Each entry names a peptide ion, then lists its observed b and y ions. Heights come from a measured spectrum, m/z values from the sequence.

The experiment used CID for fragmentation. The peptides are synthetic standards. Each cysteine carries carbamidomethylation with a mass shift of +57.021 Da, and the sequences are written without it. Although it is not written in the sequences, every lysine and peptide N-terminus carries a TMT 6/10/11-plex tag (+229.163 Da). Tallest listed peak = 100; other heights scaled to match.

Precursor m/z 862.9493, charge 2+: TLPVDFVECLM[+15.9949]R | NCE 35
331.218 16 b1
444.302 48 b2
541.355 1 b3
595.269 13 y4
640.423 7 b4
641.302 4 y10 2+
697.844 2 y11 2+
724.312 4 y5
755.450 100 b5
823.380 4 y6
902.518 6 b6
970.448 56 y7
1001.587 8 b7
1085.475 5 y8
1130.630 21 b8
1184.544 2 y9
1281.597 49 y10
1290.660 3 b9
1394.681 10 y11
1403.744 5 b10
1550.780 4 b11

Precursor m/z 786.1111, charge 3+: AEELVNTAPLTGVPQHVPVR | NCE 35
301.207 1 b1
304.187 1 y5 2+
371.240 28 y3
416.743 22 y7 2+
430.250 2 b2
466.277 4 y8 2+
470.309 12 y4
494.788 5 y9 2+
545.312 8 y10 2+
559.292 7 b3
607.367 7 y5
650.380 84 y12 2+
672.377 21 b4
685.899 9 y13 2+
735.426 4 y6
736.423 5 y14 2+
771.445 38 b5
832.479 100 y7
885.488 13 b6
899.520 3 y17 2+
931.547 9 y8
944.012 10 b16 2+
964.042 3 y18 2+
986.536 10 b7
988.569 24 y9
993.547 55 b17 2+
1057.573 74 b8
1089.616 9 y10
1091.607 7 b19 2+
1202.700 3 y11
1267.710 2 b10
1299.753 35 y12
1368.757 1 b11
1370.790 3 y13
1425.779 1 b12
1524.847 8 b13

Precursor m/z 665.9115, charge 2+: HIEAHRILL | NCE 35
367.229 20 b1
409.230 4 b5 2+
480.313 12 b2
487.280 39 b6 2+
514.371 9 y4
543.822 18 b7 2+
600.364 32 b8 2+
609.356 100 b3
651.430 8 y5
680.393 10 b4
722.467 29 y6
817.452 7 b5
851.510 24 y7
964.594 30 y8

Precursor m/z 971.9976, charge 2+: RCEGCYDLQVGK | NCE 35
376.276 8 y1
386.271 3 b1
433.297 14 y2
532.366 11 y3
546.302 2 b2
585.747 5 b7 2+
642.289 5 b8 2+
660.424 8 y4
675.345 12 b3
706.318 6 b9 2+
732.366 2 b4
755.853 3 b10 2+
773.508 88 y5
779.366 1 y11 2+
784.363 4 b11 2+
888.535 7 y6
892.397 3 b5
1051.599 3 y7
1055.460 3 b6
1170.487 100 b7
1211.629 3 y8
1268.651 21 y9
1283.571 5 b8
1397.693 2 y10
1411.630 7 b9
1510.698 10 b10
1557.724 3 y11
1567.719 2 b11

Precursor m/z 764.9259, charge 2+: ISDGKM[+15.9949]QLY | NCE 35
343.254 12 b1
430.286 4 b2
480.300 6 b5 2+
492.773 1 y6 2+
545.313 100 b3
553.818 8 b6 2+
593.802 2 y8 2+
602.335 3 b4
617.847 25 b7 2+
674.389 66 b8 2+
927.517 1 y5
959.593 3 b5
984.539 66 y6
1099.566 5 y7
1106.628 1 b6
1186.598 14 y8

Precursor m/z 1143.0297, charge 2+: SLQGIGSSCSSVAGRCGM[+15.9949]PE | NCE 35
392.149 2 y3
430.286 14 b2
558.345 42 b3
609.201 2 y5
615.366 37 b4
728.450 49 b5
765.302 7 y6
785.472 14 b6
822.323 12 y7
835.850 3 y16 2+
838.933 20 b15 2+
872.504 19 b7
893.360 22 y8
918.948 20 b16 2+
928.390 7 y18 2+
947.459 27 b17 2+
959.536 12 b8
992.429 14 y9
1020.977 100 b18 2+
1069.503 24 b19 2+
1079.461 93 y10
1119.567 22 b9
1166.493 5 y11
1206.599 10 b10
1293.631 19 b11
1326.524 3 y12
1392.699 27 b12
1413.556 10 y13
1463.736 27 b13
1500.588 10 y14
1557.609 34 y15
1670.693 7 y16
1676.859 3 b15
1727.715 15 y17
1855.773 3 y18
1968.857 5 y19

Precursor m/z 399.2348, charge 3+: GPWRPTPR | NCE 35
175.119 9 y1
235.640 10 y4 2+
272.172 60 y2
287.192 14 b1
313.690 2 y5 2+
363.716 100 b4 2+
373.219 7 y3
384.244 42 b2
406.730 2 y6 2+
412.242 2 b5 2+
455.256 9 y7 2+
462.766 33 b6 2+
470.272 84 y4
511.293 16 b7 2+
570.324 24 b3

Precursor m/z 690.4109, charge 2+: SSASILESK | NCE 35
317.202 14 b1
376.276 46 y1
404.234 17 b2
453.279 2 y6 2+
463.308 100 y2
475.271 32 b3
488.797 3 y7 2+
532.313 4 y8 2+
562.303 55 b4
592.350 51 y3
675.387 92 b5
705.434 71 y4
788.472 44 b6
818.518 29 y5
905.551 44 y6
917.514 82 b7
976.588 23 y7
1004.546 19 b8
1063.620 28 y8

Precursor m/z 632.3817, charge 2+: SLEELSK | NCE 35
317.202 33 b1
376.276 66 y1
430.286 34 b2
463.308 72 y2
559.329 77 b3
576.392 82 y3
688.371 100 b4
705.434 70 y4
801.456 55 b5
834.477 52 y5
888.488 52 b6
947.561 43 y6

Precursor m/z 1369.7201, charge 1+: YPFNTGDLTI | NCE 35
393.234 4 b1
637.355 7 b3
733.373 1 y7
751.398 12 b4
852.445 10 b5
909.467 4 b6
977.494 37 y9
1024.494 100 b7
1137.578 43 b8
1238.625 43 b9